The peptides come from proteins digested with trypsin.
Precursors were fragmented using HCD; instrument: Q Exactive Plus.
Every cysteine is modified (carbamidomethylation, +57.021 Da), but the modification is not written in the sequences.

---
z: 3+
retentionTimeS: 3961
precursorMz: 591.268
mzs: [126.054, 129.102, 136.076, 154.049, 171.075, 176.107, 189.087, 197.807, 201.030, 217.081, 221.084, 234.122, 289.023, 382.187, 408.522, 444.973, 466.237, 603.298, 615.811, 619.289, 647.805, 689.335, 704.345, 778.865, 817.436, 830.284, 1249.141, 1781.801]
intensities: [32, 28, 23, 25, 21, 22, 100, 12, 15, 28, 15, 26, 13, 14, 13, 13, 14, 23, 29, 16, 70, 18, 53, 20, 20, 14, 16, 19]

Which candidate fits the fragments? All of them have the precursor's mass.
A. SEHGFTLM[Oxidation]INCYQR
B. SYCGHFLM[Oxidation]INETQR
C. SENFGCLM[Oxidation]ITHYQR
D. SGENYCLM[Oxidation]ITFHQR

SENFGCLM[Oxidation]ITHYQR (C).

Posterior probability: 99%
Identified fragments: a2 189.09 | y10²⁺ 647.81 | y5 704.35 | b2 217.08 | y4 603.30 | imm(Y) 136.08 | y6 817.44 | y9²⁺ 619.29 | y3 466.24